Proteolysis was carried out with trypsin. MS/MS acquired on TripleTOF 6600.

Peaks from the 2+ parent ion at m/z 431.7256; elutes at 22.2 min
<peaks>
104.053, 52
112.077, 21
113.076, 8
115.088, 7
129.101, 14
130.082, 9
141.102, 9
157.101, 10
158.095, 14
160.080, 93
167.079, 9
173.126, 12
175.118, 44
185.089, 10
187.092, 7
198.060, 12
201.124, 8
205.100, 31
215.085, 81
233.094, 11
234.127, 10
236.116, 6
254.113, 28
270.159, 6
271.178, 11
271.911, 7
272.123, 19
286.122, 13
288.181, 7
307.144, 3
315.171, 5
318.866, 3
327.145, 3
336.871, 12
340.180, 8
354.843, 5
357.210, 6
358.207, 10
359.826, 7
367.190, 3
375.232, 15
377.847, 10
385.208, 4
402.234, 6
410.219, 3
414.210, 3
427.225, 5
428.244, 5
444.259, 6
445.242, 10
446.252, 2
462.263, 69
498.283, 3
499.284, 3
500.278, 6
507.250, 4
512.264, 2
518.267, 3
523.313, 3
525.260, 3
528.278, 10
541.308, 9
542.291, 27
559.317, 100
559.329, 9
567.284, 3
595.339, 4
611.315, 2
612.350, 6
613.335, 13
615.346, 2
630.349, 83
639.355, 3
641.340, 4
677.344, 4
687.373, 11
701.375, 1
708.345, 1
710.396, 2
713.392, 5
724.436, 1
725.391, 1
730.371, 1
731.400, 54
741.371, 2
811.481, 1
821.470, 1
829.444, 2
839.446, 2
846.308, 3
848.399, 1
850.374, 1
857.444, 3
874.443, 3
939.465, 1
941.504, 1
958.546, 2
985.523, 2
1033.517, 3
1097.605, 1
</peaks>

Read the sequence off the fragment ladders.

At charge 2+, a precursor m/z of 431.7256 gives a neutral mass of 861.437 Da.

Beginning at water plus a proton (19.018), read the y ions from the C-terminus:
y1 175.118: +156.100 = R
y3 375.232: +200.114 = a gap (could be L/I + S, or T + V, in either order)
y4 462.263: +87.031 = S
y5 559.317: +97.054 = P
y6 630.349: +71.032 = A
y7 731.400: +101.051 = T
Subtract the last y ion from the whole peptide (MH+): 131.04 = M

That gives MTAPS(200.114 Da)R; these steps do not settle the rest.

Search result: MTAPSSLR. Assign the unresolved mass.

Gap 200.114 -> SL (200.116)
The peptide's calculated mass is 861.438 Da.

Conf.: firm
Labelled peaks: 559.32 is y5+; 630.35 is y6+; 215.09 is b2-H2O+; 462.26 is y4+; 731.40 is y7+; 104.05 is immonium M; 175.12 is y1+; 205.10 is a2+; 254.11 is internal-PSS-H2O; 542.29 is y5-NH3+; 272.12 is internal-PSS; 375.23 is y3+; 286.12 is b3-H2O+; 233.09 is b2+; 358.21 is y3-NH3+; 185.09 is internal-PS; 541.31 is y5-H2O+; 167.08 is internal-PS-H2O; 713.39 is y7-H2O+; 385.21 is internal-PSSL